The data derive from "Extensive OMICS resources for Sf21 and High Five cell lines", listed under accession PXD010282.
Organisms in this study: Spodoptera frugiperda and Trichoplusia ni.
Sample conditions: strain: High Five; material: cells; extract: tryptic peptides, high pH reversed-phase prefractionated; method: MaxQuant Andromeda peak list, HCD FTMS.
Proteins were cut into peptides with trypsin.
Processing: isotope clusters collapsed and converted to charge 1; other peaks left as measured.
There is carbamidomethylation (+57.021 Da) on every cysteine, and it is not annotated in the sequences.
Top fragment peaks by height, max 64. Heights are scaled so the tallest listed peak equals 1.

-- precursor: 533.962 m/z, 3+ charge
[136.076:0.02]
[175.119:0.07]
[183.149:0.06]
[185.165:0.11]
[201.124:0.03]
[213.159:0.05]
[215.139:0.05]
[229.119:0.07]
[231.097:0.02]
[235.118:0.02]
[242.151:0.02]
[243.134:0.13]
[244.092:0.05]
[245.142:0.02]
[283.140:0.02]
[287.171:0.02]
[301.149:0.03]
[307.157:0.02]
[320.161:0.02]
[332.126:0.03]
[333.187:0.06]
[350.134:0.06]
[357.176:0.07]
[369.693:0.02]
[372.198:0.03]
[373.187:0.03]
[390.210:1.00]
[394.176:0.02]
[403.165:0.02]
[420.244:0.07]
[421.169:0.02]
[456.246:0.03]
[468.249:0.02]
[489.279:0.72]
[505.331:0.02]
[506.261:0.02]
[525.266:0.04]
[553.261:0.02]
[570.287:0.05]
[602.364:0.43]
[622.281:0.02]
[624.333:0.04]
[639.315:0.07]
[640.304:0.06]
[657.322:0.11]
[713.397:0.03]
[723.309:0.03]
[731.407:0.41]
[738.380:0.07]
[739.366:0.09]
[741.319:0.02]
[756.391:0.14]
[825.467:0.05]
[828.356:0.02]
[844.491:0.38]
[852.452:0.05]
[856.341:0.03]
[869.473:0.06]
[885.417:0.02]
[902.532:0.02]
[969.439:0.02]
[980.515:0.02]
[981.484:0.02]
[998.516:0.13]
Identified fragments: y1 (175.119), y3 (333.187), y4 (390.210), y5 (489.279), y5 2+ (245.142), y6 (602.364), y7 (731.407), y8 (844.491), b2 (229.119), b3 (357.176), b4 (456.246), b5 (570.287), b6 (657.322), b7 (756.391), b8 (869.473), b9 (998.516), y4-H2O (372.198), y4-NH3 (373.187), y7-H2O (713.397), b5-NH3 (553.261), b6-H2O (639.315), b7-H2O (738.380), b7-NH3 (739.366), b8-NH3 (852.452), b9-H2O (980.515), b9-NH3 (981.484), a2 (201.124), internal VL-CO (185.165), internal VL (213.159), internal LE-CO (215.139), internal LE (243.134), internal DQ (244.092), internal VNS-H2O (283.140), internal VNS (301.149)
Shortlist:
1. IDQVNSVLELVGSAR [confident, 99%]
PTMs: none
Chemical formula: C68H118N20O24
Bonds covered: 12 of 14
Neutral mass: 1598.864 Da
Order not fixed by the main ion series: I1-D2, S13-A14